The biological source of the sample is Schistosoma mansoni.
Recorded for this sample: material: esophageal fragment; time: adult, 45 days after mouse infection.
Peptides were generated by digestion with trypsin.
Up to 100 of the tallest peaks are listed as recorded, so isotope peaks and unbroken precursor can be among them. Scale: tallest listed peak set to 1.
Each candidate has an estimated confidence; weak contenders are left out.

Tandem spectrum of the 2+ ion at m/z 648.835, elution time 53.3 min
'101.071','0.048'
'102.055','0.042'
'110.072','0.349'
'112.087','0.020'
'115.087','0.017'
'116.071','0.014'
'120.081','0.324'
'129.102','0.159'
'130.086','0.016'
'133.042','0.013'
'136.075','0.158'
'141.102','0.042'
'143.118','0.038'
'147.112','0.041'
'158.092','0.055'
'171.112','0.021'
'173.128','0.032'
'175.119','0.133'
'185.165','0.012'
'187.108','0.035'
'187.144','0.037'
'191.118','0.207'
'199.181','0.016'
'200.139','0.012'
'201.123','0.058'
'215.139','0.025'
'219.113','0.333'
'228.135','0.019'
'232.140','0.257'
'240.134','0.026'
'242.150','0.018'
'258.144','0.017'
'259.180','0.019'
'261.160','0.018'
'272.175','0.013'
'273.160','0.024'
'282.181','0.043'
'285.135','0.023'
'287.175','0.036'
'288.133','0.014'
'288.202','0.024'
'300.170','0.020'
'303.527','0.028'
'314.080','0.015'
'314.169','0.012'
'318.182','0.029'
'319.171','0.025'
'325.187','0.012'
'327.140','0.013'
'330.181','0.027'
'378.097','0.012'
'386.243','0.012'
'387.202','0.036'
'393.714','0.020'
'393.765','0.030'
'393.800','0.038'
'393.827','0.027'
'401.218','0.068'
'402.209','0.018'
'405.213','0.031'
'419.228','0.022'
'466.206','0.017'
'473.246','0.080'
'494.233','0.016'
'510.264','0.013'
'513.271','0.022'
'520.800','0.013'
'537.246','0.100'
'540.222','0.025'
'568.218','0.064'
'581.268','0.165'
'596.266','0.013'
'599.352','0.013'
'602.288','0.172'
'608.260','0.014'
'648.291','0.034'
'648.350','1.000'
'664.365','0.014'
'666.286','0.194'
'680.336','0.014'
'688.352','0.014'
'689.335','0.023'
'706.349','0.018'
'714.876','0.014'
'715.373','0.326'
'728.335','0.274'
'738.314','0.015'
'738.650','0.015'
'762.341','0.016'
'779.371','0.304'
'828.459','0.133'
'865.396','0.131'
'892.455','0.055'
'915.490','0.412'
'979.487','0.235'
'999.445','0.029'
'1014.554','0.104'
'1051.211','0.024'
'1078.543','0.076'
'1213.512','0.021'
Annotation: 175.119 = y1 +R, 232.140 = y2 +G, 319.171 = y3 +S, 466.206 = y4 +M[+15.9949], 537.246 = y5 +A, 666.286 = y6 +E, 779.371 = y7 +L, 892.455 = y8 +L, 979.487 = y9 +S, 219.113 = b2 +FA, 318.182 = b3 +V, 405.213 = b4 +S, 158.092 = y1-17, 402.209 = y4-64, 473.246 = y5-64, 602.288 = y6-64, 715.373 = y7-64, 762.341 = y7-17, 828.459 = y8-64, 915.490 = y9-64, 1014.554 = y10-64, 300.170 = b3-18, 387.202 = b4-18, 191.118 = a2, 240.134 = internal AVS-18, 258.144 = internal AVS, 314.169 = internal LEA, 102.055 = Imm-E, 112.087 = Imm-R-17, 120.081 = Imm-F
Best match: FAVSLLEAM[+15.9949]SGR 99%
Modifications: oxidation on M9 | Molecular formula: C56H93N15O18S | Explained intensity: 50% | Bond coverage: 10 of 11 | Source protein: Malate dehydrogenase (G4VBJ0) | Organism: Schistosoma mansoni | Order taken from the database: F1-A2